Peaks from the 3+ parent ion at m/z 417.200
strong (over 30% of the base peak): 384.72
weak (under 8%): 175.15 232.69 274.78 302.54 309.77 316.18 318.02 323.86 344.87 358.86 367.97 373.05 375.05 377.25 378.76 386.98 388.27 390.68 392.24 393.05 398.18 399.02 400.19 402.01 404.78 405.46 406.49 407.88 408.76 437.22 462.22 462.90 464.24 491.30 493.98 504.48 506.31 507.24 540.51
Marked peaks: 175.15 = y1, 377.25 = y3, 506.31 = y4, 437.22 = b7^2, 491.30 = y8-H3PO4^2, 323.86 = b6-H3PO4^2, 384.72 = p-H3PO4^3, 507.24 = y4 isotope
Proposed peptide: GLRHS(+79.97)LEMAR (confidence 0.99)
PTMs: phosphorylation on S5
Calculated monoisotopic mass: 1248.5798 Da
Matched intensity: 64%
Precursor neutral mass: 1248.578 Da

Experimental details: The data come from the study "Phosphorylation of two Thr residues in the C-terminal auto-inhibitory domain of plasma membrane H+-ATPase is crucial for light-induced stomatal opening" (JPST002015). The sample was prepared from Arabidopsis thaliana. Sample conditions: material: guard cell protoplasts; extract: phosphopeptides (HAMMOC enrichment). Cleaved with trypsin. Acquisition instrument: LTQ Orbitrap. Fragment m/z values are accurate only to about 0.5.